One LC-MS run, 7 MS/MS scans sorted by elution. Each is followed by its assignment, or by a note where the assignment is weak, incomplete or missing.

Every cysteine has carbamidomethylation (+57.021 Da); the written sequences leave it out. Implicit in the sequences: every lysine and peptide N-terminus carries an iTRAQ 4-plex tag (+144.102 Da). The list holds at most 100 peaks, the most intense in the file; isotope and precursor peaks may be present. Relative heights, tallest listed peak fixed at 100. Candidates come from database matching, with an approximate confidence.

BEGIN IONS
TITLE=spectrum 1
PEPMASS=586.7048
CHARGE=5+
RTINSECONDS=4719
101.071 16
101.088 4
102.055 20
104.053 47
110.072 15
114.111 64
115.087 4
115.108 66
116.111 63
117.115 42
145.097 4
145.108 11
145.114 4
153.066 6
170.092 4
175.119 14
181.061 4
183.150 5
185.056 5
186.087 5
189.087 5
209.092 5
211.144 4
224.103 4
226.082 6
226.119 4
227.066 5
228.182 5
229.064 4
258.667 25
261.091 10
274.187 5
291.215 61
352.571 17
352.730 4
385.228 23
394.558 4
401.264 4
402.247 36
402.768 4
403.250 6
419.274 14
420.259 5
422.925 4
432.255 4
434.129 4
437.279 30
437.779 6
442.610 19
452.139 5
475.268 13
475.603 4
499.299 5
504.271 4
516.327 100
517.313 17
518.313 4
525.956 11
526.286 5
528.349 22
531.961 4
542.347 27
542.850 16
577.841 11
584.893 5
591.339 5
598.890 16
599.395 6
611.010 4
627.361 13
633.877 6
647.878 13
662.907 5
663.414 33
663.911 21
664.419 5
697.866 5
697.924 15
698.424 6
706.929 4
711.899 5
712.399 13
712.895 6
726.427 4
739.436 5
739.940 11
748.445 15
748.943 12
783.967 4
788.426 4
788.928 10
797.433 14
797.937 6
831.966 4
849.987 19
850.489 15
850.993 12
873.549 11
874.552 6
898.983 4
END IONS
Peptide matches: {"DKKS[+79.9663]PLIESTANMENNQPQK via the M+1 peak": 0.70, "DKKS[+79.9663]PLIESTANMENN[+0.9840]QPQK": 0.15, "DKKS[+79.9663]PLIESTANMEN[+0.9840]NQPQK": 0.15}
The 1 Da shift has two readings: isotope or deamidation.
Protein match: Protein phosphatase 1 regulatory subunit 12A (Ppp1r12a, Q9DBR7)
Assigned peaks (best match): 516.33 -> y3 | 115.11 -> reporter | 114.11 -> reporter | 116.11 -> reporter | 291.22 -> y1 | 104.05 -> imm(M) | 117.12 -> reporter | 402.25 -> y2-NH3 | 663.41 -> b8-H3PO4 2+ | 437.28 -> b4-H3PO4 2+ | 542.35 -> b6-H3PO4 2+ | 258.67 -> y3 2+ | 663.91 -> b8-H3PO4 2+ isotope | 102.06 -> imm(E) | 849.99 -> b12-H3PO4 2+ | 542.85 -> b6-H3PO4 2+ isotope | 101.07 -> imm(Q) | 598.89 -> b7-H3PO4 2+ | 850.49 -> b12-H3PO4 2+ isotope | 419.27 -> y2 | 797.43 -> b10-H2O 2+ | 627.36 -> y4-NH3 | 475.27 -> b8 3+ | 647.88 -> b7 2+ | 712.40 -> b8 2+ | 850.99 -> b12-H3PO4 2+ 2nd isotope | 873.55 -> b4-H3PO4 | 145.11 -> cleaved tag | 261.09 -> int. ME | 437.78 -> b4-H3PO4 2+ isotope | 797.94 -> b10-H2O 2+ isotope | 874.55 -> b4-H3PO4 isotope | 403.25 -> y2-NH3 isotope | 712.90 -> b8 2+ isotope | 599.40 -> b7-H3PO4 2+ isotope | 591.34 -> b6 2+ | 274.19 -> y1-NH3 | 664.42 -> b8-H3PO4 2+ 2nd isotope | 186.09 -> int. AN | 183.15 -> int. PL-CO | 499.30 -> y3-NH3 | 189.09 -> int. ST | 706.93 -> b9-H3PO4 2+ | 401.26 -> y2-H2O | 226.12 -> int. QP | 898.98 -> b12 2+ | 475.60 -> b8 3+ isotope | 211.14 -> int. PL | 394.56 -> b6 3+ | 432.26 -> b7 3+ | 402.77 -> b3 2+

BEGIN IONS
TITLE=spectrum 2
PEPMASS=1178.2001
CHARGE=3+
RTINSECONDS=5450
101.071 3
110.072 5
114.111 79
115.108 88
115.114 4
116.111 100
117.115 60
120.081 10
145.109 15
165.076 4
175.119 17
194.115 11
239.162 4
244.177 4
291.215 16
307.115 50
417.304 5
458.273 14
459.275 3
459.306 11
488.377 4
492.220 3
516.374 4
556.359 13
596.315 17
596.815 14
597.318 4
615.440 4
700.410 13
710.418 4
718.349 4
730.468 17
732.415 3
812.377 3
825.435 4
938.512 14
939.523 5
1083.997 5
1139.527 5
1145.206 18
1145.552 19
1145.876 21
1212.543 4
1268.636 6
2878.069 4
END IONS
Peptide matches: {"KVVDYS[+79.9663]QFQESDDADEDYGRDSGPPAK via the M+2 peak": 0.40, "KVVDYSQFQES[+79.9663]DDADEDYGRDSGPPAK via the M+2 peak": 0.25, "KVVDY[+79.9663]SQFQESDDADEDYGRDSGPPAK via the M+2 peak": 0.15}
Localization is not certain.
Protein match: Nuclear ubiquitous casein and cyclin-dependent kinase substrate 1 (Nucks1, Q80XU3)
Assigned peaks (best match): 116.11 -> reporter | 115.11 -> reporter | 114.11 -> reporter | 117.12 -> reporter | 596.32 -> y10 2+ | 730.47 -> b4 | 291.22 -> y1 | 145.11 -> cleaved tag | 596.82 -> y10 2+ isotope | 700.41 -> y6 | 556.36 -> y4 | 459.31 -> y3 | 120.08 -> imm(F) | 417.30 -> b1 | 615.44 -> b3 | 718.35 -> y12 2+ | 597.32 -> y10 2+ 2nd isotope | 115.11 -> reporter | 488.38 -> a2 | 516.37 -> b2 | 492.22 -> int. DYGR | 101.07 -> imm(Q)

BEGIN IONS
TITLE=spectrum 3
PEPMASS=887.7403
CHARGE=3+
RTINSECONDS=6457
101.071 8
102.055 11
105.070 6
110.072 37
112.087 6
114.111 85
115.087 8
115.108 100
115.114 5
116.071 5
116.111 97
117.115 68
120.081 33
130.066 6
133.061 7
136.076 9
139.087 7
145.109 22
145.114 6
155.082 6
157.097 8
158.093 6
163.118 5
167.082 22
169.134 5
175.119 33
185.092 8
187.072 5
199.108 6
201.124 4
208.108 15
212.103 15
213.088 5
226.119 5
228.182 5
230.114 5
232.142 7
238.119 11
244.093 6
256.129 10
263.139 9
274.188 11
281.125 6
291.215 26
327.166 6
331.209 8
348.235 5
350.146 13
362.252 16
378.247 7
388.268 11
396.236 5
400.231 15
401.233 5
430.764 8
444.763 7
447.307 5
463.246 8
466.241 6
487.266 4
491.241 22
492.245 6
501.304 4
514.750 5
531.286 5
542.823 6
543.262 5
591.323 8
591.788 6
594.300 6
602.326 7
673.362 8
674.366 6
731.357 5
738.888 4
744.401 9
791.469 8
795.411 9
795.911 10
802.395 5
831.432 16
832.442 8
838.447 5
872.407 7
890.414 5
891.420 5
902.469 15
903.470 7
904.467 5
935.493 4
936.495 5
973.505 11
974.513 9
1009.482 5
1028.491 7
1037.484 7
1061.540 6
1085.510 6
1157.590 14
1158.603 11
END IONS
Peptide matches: {"SVCPGTSGFSS[+79.9663]PNPSAASAAAQEVR via the M+2 peak": 0.75, "SVCPGTSGFS[+79.9663]SPNPSAASAAAQEVR via the M+2 peak": 0.15}
Localization is not certain.
Protein match: Cullin-4B (Cul4b, A2A432)
Assigned peaks (best match): 115.11 -> reporter | 116.11 -> reporter | 114.11 -> reporter | 117.12 -> reporter | 120.08 -> imm(F) | 175.12 -> y1 | 145.11 -> cleaved tag | 491.24 -> b3 | 831.43 -> y8 | 902.47 -> y9 | 212.10 -> int. SAA-H2O | 1157.59 -> y12 | 973.51 -> y10 | 1158.60 -> y12 isotope | 102.06 -> imm(E) | 238.12 -> int. PGT-H2O | 274.19 -> y2 | 256.13 -> int. PGT | 974.51 -> y10 isotope | 744.40 -> y7 | 463.25 -> a3 | 101.07 -> imm(Q) | 673.36 -> y6 | 832.44 -> y8 isotope | 331.21 -> b2 | 903.47 -> y9 isotope | 232.14 -> b1 | 602.33 -> y5 | 872.41 -> b8-H2O | 1037.48 -> b9 | 112.09 -> imm(R-NH3) | 492.25 -> b3 isotope | 674.37 -> y6 isotope | 158.09 -> y1-NH3 | 327.17 -> int. PSAA | 531.29 -> y4 | 115.11 -> reporter | 230.11 -> int. SAA | 904.47 -> y9 2nd isotope | 1009.48 -> a9 | 890.41 -> b8 | 891.42 -> b8 isotope

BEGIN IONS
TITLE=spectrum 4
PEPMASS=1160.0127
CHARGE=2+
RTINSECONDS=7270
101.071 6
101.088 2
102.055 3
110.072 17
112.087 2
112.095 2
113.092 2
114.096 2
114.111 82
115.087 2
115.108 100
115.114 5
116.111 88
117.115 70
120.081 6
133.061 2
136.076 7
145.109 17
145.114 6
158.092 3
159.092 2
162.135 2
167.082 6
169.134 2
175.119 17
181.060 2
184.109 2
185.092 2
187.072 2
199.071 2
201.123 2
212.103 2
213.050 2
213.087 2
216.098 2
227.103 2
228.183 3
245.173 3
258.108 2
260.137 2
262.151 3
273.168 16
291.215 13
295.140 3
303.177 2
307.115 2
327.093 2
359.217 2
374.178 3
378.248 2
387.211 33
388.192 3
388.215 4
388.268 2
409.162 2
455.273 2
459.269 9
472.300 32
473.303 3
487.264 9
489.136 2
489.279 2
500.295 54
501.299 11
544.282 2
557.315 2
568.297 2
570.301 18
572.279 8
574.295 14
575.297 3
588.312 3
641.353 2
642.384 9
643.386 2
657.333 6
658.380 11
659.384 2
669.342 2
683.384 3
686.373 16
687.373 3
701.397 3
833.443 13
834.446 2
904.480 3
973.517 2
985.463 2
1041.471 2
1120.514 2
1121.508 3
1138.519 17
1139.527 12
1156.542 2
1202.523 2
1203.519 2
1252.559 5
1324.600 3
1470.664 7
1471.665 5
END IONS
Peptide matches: {"QNLWFANPGGS[+79.9663]NSM[+15.9949]PSQSR via the M+1 peak": 0.55, "QNLWFANPGGSNS[+79.9663]M[+15.9949]PSQSR via the M+1 peak": 0.35}
Localization is not certain.
Protein match: Protein Smaug homolog 2 (Samd4b, Q80XS6)
Assigned peaks (best match): 115.11 -> reporter | 116.11 -> reporter | 114.11 -> reporter | 117.12 -> reporter | 500.30 -> b3 | 387.21 -> b2 | 472.30 -> a3 | 145.11 -> cleaved tag | 175.12 -> y1 | 273.17 -> b1 | 686.37 -> b4 | 574.30 -> y5 | 833.44 -> b5 | 501.30 -> b3 isotope | 658.38 -> a4 | 120.08 -> imm(F) | 167.08 -> int. PS-H2O | 657.33 -> y6-CH4SO | 101.07 -> imm(Q) | 115.11 -> reporter | 388.22 -> b2 isotope | 575.30 -> y5 isotope | 473.30 -> a3 isotope | 262.15 -> y2 | 158.09 -> y1-NH3 | 687.37 -> b4 isotope | 904.48 -> b6 | 245.17 -> a1 | 1203.52 -> y12-H3PO4 isotope | 112.09 -> imm(R-NH3) | 669.34 -> b4-NH3 | 659.38 -> a4 isotope | 159.09 -> imm(W) | 834.45 -> b5 isotope | 212.10 -> int. NP | 1202.52 -> y12-H3PO4 | 359.22 -> a2 | 184.11 -> int. NP-CO | 185.09 -> int. PS | 216.10 -> int. SQ

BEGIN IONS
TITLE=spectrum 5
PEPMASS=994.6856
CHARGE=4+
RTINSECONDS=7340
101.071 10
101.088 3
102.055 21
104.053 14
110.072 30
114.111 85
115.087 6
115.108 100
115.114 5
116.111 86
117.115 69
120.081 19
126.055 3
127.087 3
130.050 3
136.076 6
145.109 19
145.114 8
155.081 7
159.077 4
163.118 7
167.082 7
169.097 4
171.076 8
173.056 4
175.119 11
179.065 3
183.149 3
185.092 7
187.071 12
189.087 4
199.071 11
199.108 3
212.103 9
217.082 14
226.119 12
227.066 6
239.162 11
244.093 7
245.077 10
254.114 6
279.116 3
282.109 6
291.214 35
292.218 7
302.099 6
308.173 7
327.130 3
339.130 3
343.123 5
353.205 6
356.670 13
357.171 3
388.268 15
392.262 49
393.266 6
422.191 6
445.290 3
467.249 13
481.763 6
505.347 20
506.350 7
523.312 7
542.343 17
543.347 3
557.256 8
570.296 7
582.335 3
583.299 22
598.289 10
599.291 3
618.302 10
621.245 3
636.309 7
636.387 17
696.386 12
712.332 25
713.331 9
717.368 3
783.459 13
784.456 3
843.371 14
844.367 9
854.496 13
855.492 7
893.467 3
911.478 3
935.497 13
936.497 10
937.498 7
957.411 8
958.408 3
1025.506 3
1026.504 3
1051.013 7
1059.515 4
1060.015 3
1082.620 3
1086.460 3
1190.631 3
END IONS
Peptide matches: {"HANMNMNEDGESTPSS[+79.9663]PSEEHTATDNIAFMITK via the M+1 peak": 0.35, "HANMNMNEDGEST[+79.9663]PSSPSEEHTATDNIAFMITK via the M+1 peak": 0.10, "HANMNMNEDGESTPSSPS[+79.9663]EEHTATDNIAFMITK via the M+1 peak": 0.10, "HANMNMNEDGESTPSSPSEEHT[+79.9663]ATDNIAFMITK via the M+1 peak": 0.10}
Localization is not certain.
Assigned peaks (best match): 115.11 -> reporter | 116.11 -> reporter | 114.11 -> reporter | 117.12 -> reporter | 392.26 -> y2 | 291.21 -> y1 | 110.07 -> imm(H) | 712.33 -> b5 | 102.06 -> imm(E) | 505.35 -> y3 | 120.08 -> imm(F) | 145.11 -> cleaved tag | 636.39 -> y4 | 843.37 -> b6 | 104.05 -> imm(M) | 854.50 -> y6 | 783.46 -> y5 | 467.25 -> b3 | 356.67 -> b5 2+ | 598.29 -> b4 | 713.33 -> b5 isotope | 844.37 -> b6 isotope | 957.41 -> b7 | 855.49 -> y6 isotope | 506.35 -> y3 isotope | 570.30 -> a4 | 292.22 -> y1 isotope | 353.21 -> b2 | 393.27 -> y2 isotope | 422.19 -> b6 2+ | 302.10 -> int. EDG | 115.11 -> reporter | 1059.52 -> y18-H3PO4 2+ | 621.25 -> b10-NH3 2+ | 1060.02 -> y18-H3PO4 2+ isotope | 784.46 -> y5 isotope | 1086.46 -> b8 | 599.29 -> b4 isotope | 357.17 -> b5 2+ isotope | 958.41 -> b7 isotope

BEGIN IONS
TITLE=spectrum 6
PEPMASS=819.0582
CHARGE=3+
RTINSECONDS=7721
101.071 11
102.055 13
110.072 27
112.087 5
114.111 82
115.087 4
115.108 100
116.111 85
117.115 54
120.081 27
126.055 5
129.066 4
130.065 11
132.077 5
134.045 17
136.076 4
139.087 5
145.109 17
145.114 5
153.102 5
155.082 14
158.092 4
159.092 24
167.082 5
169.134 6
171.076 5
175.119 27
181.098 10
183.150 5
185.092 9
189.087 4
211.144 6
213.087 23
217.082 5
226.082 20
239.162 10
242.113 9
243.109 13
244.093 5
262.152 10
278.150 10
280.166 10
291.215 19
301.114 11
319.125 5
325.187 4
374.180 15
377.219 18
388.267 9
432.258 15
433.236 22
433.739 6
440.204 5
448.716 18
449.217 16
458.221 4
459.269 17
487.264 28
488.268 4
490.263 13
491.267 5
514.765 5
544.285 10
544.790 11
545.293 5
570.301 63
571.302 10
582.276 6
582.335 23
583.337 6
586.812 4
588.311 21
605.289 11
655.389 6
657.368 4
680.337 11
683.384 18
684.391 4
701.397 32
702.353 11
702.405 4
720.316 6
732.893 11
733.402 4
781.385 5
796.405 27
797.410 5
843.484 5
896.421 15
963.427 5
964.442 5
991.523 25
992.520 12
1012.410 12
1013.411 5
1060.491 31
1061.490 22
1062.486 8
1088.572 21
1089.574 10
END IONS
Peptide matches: {"SISS[+79.9663]SNPDLAVVPGSVDDEVSR via the M+1 peak": 0.50, "SISSS[+79.9663]NPDLAVVPGSVDDEVSR via the M+1 peak": 0.45}
Localization is not certain.
Assigned peaks (best match): 115.11 -> reporter | 116.11 -> reporter | 114.11 -> reporter | 117.12 -> reporter | 1060.49 -> y10 | 175.12 -> y1 | 1061.49 -> y10 isotope | 588.31 -> b5-H3PO4 | 145.11 -> cleaved tag | 432.26 -> b3 | 490.26 -> y4 | 102.06 -> imm(E) | 1012.41 -> b8 | 702.35 -> b6-H3PO4 | 605.29 -> y5 | 262.15 -> y2 | 1062.49 -> y10 2nd isotope | 720.32 -> y6 | 1013.41 -> b8 isotope | 112.09 -> imm(R-NH3) | 491.27 -> y4 isotope | 158.09 -> y1-NH3

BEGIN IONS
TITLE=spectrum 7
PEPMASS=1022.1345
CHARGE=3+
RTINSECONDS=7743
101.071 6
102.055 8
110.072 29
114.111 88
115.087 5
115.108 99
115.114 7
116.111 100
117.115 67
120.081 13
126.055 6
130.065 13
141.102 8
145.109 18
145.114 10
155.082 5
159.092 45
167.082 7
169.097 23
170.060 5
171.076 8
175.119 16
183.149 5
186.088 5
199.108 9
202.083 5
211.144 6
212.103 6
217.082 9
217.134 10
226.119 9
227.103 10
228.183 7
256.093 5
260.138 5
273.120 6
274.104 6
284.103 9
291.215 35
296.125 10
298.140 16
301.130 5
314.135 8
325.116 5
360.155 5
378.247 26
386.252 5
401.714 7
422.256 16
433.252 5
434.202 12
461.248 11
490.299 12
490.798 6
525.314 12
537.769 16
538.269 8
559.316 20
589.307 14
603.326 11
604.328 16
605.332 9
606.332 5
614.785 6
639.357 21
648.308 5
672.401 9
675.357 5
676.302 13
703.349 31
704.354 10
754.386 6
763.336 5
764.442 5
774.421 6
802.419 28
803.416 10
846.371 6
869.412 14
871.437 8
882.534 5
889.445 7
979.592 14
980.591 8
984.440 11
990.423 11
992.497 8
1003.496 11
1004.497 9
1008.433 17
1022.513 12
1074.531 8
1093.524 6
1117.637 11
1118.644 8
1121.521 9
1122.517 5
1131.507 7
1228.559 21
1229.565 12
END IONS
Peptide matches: {"TSQQNVSNASEGSTWNPFDDDNFSK via the M+1 peak": 0.90, "TSQQNVSNASEGSTWN[+0.9840]PFDDDNFSK": 0.05}
The 1 Da shift has two readings: isotope or deamidation.
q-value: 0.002
Protein match: AP2-associated protein kinase 1 (Aak1, Q3UHJ0)
Assigned peaks (best match): 116.11 -> reporter | 115.11 -> reporter | 114.11 -> reporter | 117.12 -> reporter | 159.09 -> imm(W) | 291.22 -> y1 | 703.35 -> b5 | 802.42 -> b6 | 378.25 -> y2 | 1228.56 -> y9 | 639.36 -> y4 | 145.11 -> cleaved tag | 589.31 -> b4 | 869.41 -> y6 | 120.08 -> imm(F) | 525.31 -> y3 | 1229.57 -> y9 isotope | 461.25 -> b3 | 984.44 -> y7 | 1003.50 -> b8 | 803.42 -> b6 isotope | 704.35 -> b5 isotope | 1004.50 -> b8 isotope | 871.44 -> b7-H2O | 1074.53 -> b9 | 102.06 -> imm(E) | 889.45 -> b7 | 1131.51 -> y8 | 115.11 -> reporter | 614.79 -> y9 2+ | 101.07 -> imm(Q) | 754.39 -> y5 | 774.42 -> a6 | 274.10 -> int. SEG | 273.12 -> int. SNA | 360.16 -> int. PFD | 433.25 -> a3 | 675.36 -> a5 | 256.09 -> int. SEG-H2O

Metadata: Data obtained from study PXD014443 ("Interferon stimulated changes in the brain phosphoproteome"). Sample species: Mus musculus. Sample details: material: primary astrocytes; extract: singly phosphorylated peptides; fraction: 2. Digested with trypsin. The experiment used Q Exactive as its mass spectrometer.